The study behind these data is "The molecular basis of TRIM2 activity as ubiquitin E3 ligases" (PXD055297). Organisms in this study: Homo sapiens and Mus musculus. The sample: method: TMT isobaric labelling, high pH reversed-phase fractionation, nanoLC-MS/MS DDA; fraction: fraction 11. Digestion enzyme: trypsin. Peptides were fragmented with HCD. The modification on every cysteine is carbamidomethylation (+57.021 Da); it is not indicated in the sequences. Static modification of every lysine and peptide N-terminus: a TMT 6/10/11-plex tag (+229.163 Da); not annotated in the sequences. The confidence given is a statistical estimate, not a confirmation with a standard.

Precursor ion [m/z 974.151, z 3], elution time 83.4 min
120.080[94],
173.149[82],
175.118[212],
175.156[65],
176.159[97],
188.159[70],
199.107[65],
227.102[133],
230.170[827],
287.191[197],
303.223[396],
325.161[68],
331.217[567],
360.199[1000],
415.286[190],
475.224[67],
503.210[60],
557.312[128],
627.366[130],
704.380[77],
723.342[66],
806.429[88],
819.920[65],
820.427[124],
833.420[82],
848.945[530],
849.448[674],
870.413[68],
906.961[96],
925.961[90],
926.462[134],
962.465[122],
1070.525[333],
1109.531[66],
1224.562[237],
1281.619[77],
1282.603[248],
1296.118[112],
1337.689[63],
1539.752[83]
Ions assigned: 175.118 -> y1 +R, 360.199 -> y3 +GQ, 475.224 -> y4 +D, 723.342 -> y6 +FT, 870.413 -> y7 +F, 1070.525 -> y9 +SL, 1282.603 -> y11 +PD, 820.427 -> y12++ +K, 848.945 -> y13++ +G, 331.217 -> b1 +T, 557.312 -> b3 +PE, 704.380 -> b4 +F, 833.420 -> b5 +E, 962.465 -> b6 +E, 1109.531 -> b7 +F, 1224.562 -> b8 +N[+0.9840], 819.920 -> b10++ +GK, 925.961 -> b12++ +PD, 303.223 -> a1, 199.107 -> internal PE-CO, 227.102 -> internal PE, 415.286 -> internal GK, 503.210 -> internal PEFE, 627.366 -> internal N[+0.9840]GKP, 120.080 -> imm(F), 230.170 -> intact tag, 849.448 -> y13++ isotope, 926.462 -> b12++ isotope
Sequence: TPEFEEFN[+0.9840]GKPDSLFFTDGQR [high]
Mods: deamidation on N8
Share of listed intensity explained: 86%
Bonds covered: 15 of 20
Precursor neutral mass: 2919.431 Da